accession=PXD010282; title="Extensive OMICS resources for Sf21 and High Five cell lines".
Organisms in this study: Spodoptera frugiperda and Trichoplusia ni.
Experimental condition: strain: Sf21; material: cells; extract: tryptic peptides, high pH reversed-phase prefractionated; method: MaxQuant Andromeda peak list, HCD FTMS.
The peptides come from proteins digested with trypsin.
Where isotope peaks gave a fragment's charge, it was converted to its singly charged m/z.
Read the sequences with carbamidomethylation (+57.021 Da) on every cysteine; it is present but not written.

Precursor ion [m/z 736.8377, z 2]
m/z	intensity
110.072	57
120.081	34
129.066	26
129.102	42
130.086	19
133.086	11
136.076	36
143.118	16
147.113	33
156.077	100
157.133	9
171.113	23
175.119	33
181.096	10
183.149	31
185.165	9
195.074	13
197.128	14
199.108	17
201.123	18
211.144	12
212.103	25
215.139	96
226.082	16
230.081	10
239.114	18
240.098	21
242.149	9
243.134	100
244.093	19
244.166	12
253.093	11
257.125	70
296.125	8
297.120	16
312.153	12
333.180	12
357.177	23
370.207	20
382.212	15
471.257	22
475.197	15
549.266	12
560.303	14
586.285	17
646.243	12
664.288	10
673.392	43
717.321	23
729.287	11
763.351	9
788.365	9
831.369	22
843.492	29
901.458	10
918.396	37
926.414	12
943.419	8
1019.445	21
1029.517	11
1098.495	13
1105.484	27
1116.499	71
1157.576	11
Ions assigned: 156.077: y1; 257.125: y2; 370.207: y3; 471.257: y4; 586.285: y5; 717.321: y6; 831.369: y7; 918.396: y8; 1019.445: y9; 1116.499: y10; 243.134: b2; 357.177: b3; 239.114: y2-H2O; 1098.495: y10-H2O; 215.139: a2; 171.113: int PT-CO; 181.096: int PT-H2O; 199.108: int PT; 212.103: int NP; 226.082: int EN-H2O; 244.093: int EN; 110.072: immonium H
Putative peptide: LENPTSNMDTLTH
Probability: 0.99
Formula: C60H97N17O24S
Share of listed intensity explained: 53%
Bonds covered: 11 of 12
Precursor neutral mass: 1471.661 Da
Specificity: one end was not made by the enzyme
Order not fixed by the main ion series: L1-E2